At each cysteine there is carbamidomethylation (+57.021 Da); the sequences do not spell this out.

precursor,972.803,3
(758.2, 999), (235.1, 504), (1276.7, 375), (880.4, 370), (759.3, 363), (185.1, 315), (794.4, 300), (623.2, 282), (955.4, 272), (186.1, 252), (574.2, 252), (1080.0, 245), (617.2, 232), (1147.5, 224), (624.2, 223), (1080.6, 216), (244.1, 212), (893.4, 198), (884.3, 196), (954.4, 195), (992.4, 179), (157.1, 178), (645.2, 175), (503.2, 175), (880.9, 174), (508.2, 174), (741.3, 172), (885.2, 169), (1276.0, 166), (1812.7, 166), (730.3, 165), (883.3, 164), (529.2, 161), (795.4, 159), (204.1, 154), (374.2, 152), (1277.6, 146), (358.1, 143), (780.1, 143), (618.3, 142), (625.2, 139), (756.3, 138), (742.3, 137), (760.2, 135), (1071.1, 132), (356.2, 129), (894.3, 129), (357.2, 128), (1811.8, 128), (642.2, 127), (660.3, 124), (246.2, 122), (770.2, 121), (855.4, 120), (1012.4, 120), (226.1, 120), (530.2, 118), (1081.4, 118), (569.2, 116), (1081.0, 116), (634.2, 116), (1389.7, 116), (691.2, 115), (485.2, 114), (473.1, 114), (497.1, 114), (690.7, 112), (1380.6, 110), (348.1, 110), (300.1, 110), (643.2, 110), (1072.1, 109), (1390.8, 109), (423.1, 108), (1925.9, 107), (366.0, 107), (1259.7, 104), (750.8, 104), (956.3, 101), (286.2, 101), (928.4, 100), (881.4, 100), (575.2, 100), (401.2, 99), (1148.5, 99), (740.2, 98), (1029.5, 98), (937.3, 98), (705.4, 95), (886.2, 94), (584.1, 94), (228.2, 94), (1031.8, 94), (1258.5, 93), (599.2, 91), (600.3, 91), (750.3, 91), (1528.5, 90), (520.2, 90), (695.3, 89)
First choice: LATDKNDPHLCDFIETH[+15.9949]YLNEQVK
How sure: fair, 75%
Alternative assignments: none of these [speculative, 25%]
Precursor neutral mass: 2915.387 Da
Peak assignments:
157.1,a2
185.1,b2
246.2,y2
286.2,b3
356.2,y3-H2O
374.2,y3
401.2,b4
485.2,y4-H2O
503.2,y4
529.2,b5
574.2,y9²⁺
617.2,y5
691.2,b12²⁺
695.3,y11²⁺
730.3,y6
741.3,b7-NH3
758.2,b7
759.3,b7 isotope
855.4,b8
893.4,y7
894.3,y7 isotope
992.4,b9
1012.4,b17²⁺
1029.5,y8-NH3
1071.1,y17-H2O²⁺
1080.0,y17²⁺
1147.5,y9
1148.5,y9 isotope
1258.5,y20²⁺ or y10-H2O
1276.7,y10
1277.6,y10 isotope
1380.6,b12
1389.7,y11
1390.8,y11 isotope
1811.8,y14
1812.7,y14 isotope

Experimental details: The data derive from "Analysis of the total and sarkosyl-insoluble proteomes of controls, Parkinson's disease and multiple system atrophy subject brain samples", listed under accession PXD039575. Species: Homo sapiens. Experimental condition: material: post-mortem brain tissue. Enzymatic digestion was performed using trypsin. Instrument: Orbitrap Fusion Lumos; fragmentation: HCD. Fragment tolerance: 0.5 m/z.